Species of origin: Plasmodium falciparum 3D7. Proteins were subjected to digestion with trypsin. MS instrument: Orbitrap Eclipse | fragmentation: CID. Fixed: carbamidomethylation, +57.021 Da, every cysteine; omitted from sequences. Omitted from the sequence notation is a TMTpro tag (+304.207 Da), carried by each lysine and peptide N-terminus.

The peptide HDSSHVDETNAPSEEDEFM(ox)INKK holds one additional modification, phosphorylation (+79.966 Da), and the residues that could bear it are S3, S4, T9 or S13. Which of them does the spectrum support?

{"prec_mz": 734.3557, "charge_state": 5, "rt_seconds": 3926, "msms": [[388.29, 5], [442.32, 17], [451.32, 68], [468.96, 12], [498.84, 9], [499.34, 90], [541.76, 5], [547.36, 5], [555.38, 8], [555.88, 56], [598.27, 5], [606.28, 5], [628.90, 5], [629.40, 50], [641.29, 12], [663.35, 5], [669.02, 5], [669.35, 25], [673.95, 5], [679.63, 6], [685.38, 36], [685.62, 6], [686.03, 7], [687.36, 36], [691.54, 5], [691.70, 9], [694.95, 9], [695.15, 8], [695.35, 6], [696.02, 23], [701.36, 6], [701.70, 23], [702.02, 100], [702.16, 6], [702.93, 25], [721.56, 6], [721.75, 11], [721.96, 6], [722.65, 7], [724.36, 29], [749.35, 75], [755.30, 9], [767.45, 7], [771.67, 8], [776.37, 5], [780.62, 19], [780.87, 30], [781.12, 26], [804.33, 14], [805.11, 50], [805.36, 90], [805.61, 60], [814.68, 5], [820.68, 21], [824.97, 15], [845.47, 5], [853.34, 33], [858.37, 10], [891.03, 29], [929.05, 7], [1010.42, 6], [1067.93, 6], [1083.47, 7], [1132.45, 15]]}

The fragment evidence, y12+++ at 724.36 and b11++ at 749.35, agrees with S13 but not with T9. The ion evidence from b7++ at 541.76, y12+++ at 724.36 and b11++ at 749.35 matches a modified S13 and not a modification on S4. The evidence from b7++ at 541.76, y12+++ at 724.36 and b11++ at 749.35 fits S13 and not S3. The modification is located at S13, i.e. HDSSHVDETNAPS(ph)EEDEFM(ox)INKK.

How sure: 95%
Annotation: 451.32 (y1); 442.32 (y2++); 499.34 (y3++); 555.88 (y4++); 629.40 (y5++); 702.93 (y6++); 468.96 (y6+++); 767.45 (y7++); 824.97 (y8++); 724.36 (y12+++); 541.76 (b7++); 606.28 (b8++); 749.35 (b11++); 1010.42 (b15++); 673.95 (b15+++); 1067.93 (b16++); 1132.45 (b17++); 755.30 (b17+++); 804.33 (b18+++); 853.34 (b19+++); 891.03 (b20+++); 929.05 (b21+++); 547.36 (y4-NH3++); 1083.47 (b17-H3PO4++); 721.56 (parent-CH4SO^5); 721.75 (parent-CH4SO^5 isotope); 721.96 (parent-CH4SO^5 2nd isotope)